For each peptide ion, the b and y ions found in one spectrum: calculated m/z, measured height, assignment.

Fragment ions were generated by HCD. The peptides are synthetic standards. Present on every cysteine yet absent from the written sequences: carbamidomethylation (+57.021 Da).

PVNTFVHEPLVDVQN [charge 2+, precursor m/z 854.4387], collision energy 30
* 133.06 -> 150 (y1)
* 197.13 -> 230 (b2)
* 261.12 -> 390 (y2)
* 311.17 -> 140 (b3)
* 360.19 -> 50 (y3)
* 412.22 -> 50 (b4)
* 462.73 -> 30 (b8^2)
* 475.21 -> 70 (y4)
* 511.26 -> 70 (b9^2)
* 559.29 -> 100 (b5)
* 567.80 -> 230 (b10^2)
* 574.28 -> 40 (y5)
* 617.33 -> 120 (b11^2)
* 658.36 -> 110 (b6)
* 674.85 -> 1000 (b12^2)
* 724.38 -> 90 (b13^2)
* 784.42 -> 100 (y7)
* 788.41 -> 80 (b14^2)
* 795.41 -> 180 (b7)
* 924.46 -> 600 (b8)
* 1021.51 -> 40 (b9)
* 1134.59 -> 210 (b10)
* 1233.66 -> 240 (b11)
* 1296.66 -> 50 (y11)
* 1348.69 -> 430 (b12)
* 1447.76 -> 280 (b13)

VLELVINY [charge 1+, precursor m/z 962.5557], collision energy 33
* 213.16 -> 440 (b2)
* 296.12 -> 100 (y2)
* 342.20 -> 1000 (b3)
* 455.29 -> 930 (b4)
* 508.28 -> 10 (y4)
* 554.35 -> 330 (b5)
* 667.44 -> 40 (b6)

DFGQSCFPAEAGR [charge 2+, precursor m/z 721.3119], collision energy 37
* 175.12 -> 200 (y1)
* 232.14 -> 90 (y2)
* 263.10 -> 320 (b2)
* 300.66 -> 30 (y6^2)
* 303.18 -> 280 (y3)
* 320.12 -> 90 (b3)
* 432.22 -> 70 (y4)
* 448.18 -> 30 (b4)
* 503.26 -> 80 (y5)
* 535.21 -> 30 (b5)
* 600.31 -> 1000 (y6)
* 747.38 -> 330 (y7)
* 907.41 -> 270 (y8)
* 994.44 -> 520 (y9)
* 1122.50 -> 30 (y10)
* 1179.52 -> 100 (y11)

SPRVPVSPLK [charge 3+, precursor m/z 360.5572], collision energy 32
* 147.11 -> 260 (y1)
* 171.10 -> 20 (b3^2)
* 179.13 -> 50 (y3^2)
* 185.09 -> 190 (b2)
* 220.63 -> 50 (b4^2)
* 222.64 -> 20 (y4^2)
* 260.20 -> 190 (y2)
* 269.16 -> 170 (b5^2)
* 341.19 -> 340 (b3)
* 357.25 -> 360 (y3)
* 440.26 -> 1000 (b4)
* 444.28 -> 410 (y4)
* 496.82 -> 20 (y9^2)
* 537.31 -> 20 (b5)
* 543.35 -> 40 (y5)
* 636.38 -> 150 (b6)
* 640.40 -> 40 (y6)

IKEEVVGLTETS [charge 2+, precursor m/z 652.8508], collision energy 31
* 106.05 -> 200 (y1)
* 207.10 -> 1000 (y2)
* 242.19 -> 180 (b2)
* 336.14 -> 70 (y3)
* 371.23 -> 170 (b3)
* 437.19 -> 90 (y4)
* 485.28 -> 40 (b9^2)
* 500.27 -> 180 (b4)
* 549.81 -> 20 (b10^2)
* 599.34 -> 360 (b5)
* 607.29 -> 60 (y6)
* 698.41 -> 440 (b6)
* 706.36 -> 60 (y7)
* 755.43 -> 310 (b7)
* 868.51 -> 460 (b8)
* 969.56 -> 210 (b9)
* 1098.60 -> 270 (b10)
* 1191.61 -> 30 (y11)
* 1199.65 -> 30 (b11)

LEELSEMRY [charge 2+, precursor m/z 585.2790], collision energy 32
* 182.08 -> 200 (y1)
* 243.13 -> 1000 (b2)
* 338.18 -> 80 (y2)
* 343.15 -> 30 (y5^2)
* 372.18 -> 420 (b3)
* 399.69 -> 10 (y6^2)
* 469.22 -> 310 (y3)
* 485.26 -> 20 (b4)
* 598.27 -> 190 (y4)
* 685.30 -> 790 (y5)
* 798.38 -> 500 (y6)
* 927.42 -> 920 (y7)
* 1056.47 -> 240 (y8)

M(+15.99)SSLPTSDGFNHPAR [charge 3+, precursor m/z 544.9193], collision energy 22
* 235.07 -> 178 (b2)
* 322.11 -> 41 (b3)
* 343.21 -> 41 (y3)
* 399.70 -> 41 (y7^2)
* 435.19 -> 55 (b4)
* 500.73 -> 14 (y9^2)
* 551.26 -> 27 (y10^2)
* 599.78 -> 1000 (y11^2)
* 656.33 -> 164 (y12^2)
* 699.84 -> 219 (y13^2)
* 743.36 -> 96 (y14^2)
* 798.40 -> 14 (y7)

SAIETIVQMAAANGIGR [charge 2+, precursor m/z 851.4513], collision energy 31
* 159.08 -> 30 (b2)
* 175.12 -> 110 (y1)
* 232.14 -> 140 (y2)
* 272.16 -> 170 (b3)
* 401.20 -> 60 (b4)
* 402.25 -> 60 (y4)
* 502.25 -> 200 (b5)
* 516.29 -> 190 (y5)
* 587.33 -> 290 (y6)
* 615.33 -> 130 (b6)
* 658.36 -> 400 (y7)
* 714.40 -> 110 (b7)
* 715.87 -> 40 (y14^2)
* 729.40 -> 460 (y8)
* 860.44 -> 520 (y9)
* 988.50 -> 880 (y10)
* 1087.57 -> 1000 (y11)
* 1200.65 -> 250 (y12)
* 1301.70 -> 270 (y13)
* 1357.68 -> 130 (b14)
* 1430.74 -> 50 (y14)

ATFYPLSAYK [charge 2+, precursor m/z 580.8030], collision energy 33
* 147.11 -> 60 (y1)
* 173.09 -> 120 (b2)
* 310.18 -> 70 (y2)
* 320.16 -> 30 (b3)
* 339.69 -> 90 (y6^2)
* 381.21 -> 60 (y3)
* 421.23 -> 20 (y7^2)
* 468.25 -> 180 (y4)
* 581.33 -> 70 (y5)
* 678.38 -> 1000 (y6)
* 841.45 -> 330 (y7)
* 988.51 -> 190 (y8)

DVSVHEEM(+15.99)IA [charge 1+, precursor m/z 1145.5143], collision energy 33
* 203.14 -> 20 (y2)
* 215.10 -> 90 (b2)
* 302.13 -> 190 (b3)
* 350.17 -> 20 (y3)
* 401.20 -> 50 (b4)
* 538.26 -> 1000 (b5)
* 667.30 -> 920 (b6)
* 745.32 -> 460 (y6)
* 796.35 -> 890 (b7)
* 844.39 -> 60 (y7)
* 931.42 -> 50 (y8)
* 943.38 -> 510 (b8)
* 1030.49 -> 20 (y9)
* 1056.47 -> 150 (b9)

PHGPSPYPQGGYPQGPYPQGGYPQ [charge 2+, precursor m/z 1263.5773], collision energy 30
* 147.08 -> 110 (y1)
* 235.12 -> 70 (b2)
* 244.13 -> 1000 (y2)
* 292.14 -> 20 (b3)
* 407.19 -> 110 (y3)
* 476.23 -> 90 (b5)
* 521.24 -> 20 (y5)
* 649.29 -> 20 (y6)
* 732.34 -> 20 (b14^2)
* 736.34 -> 240 (b7)
* 746.35 -> 450 (y7)
* 760.85 -> 30 (b15^2)
* 890.91 -> 100 (b17^2)
* 961.45 -> 80 (b9)
* 1003.46 -> 50 (b19^2)
* 1006.46 -> 30 (y9)
* 1018.47 -> 90 (b10)
* 1060.48 -> 60 (b21^2)
* 1063.48 -> 80 (y10)
* 1075.50 -> 70 (b11)
* 1142.02 -> 80 (b22^2)
* 1238.56 -> 500 (b12)
* 1288.60 -> 180 (y12)
* 1335.61 -> 30 (b13)
* 1463.67 -> 150 (b14)
* 1520.69 -> 70 (b15)
* 1780.81 -> 110 (b17)

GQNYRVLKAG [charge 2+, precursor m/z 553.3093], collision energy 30
* 147.08 -> 156 (y2)
* 186.09 -> 344 (b2)
* 275.17 -> 312 (y3)
* 300.13 -> 62 (b3)
* 359.69 -> 31 (b6^2)
* 388.26 -> 62 (y4)
* 460.77 -> 94 (y8^2)
* 480.27 -> 94 (b8^2)
* 515.79 -> 1000 (b9^2)
* 524.80 -> 62 (y9^2)
* 619.29 -> 94 (b5)
* 643.42 -> 62 (y6)
* 718.36 -> 219 (b6)
* 806.49 -> 94 (y7)
* 831.45 -> 938 (b7)
* 920.53 -> 312 (y8)
* 959.54 -> 219 (b8)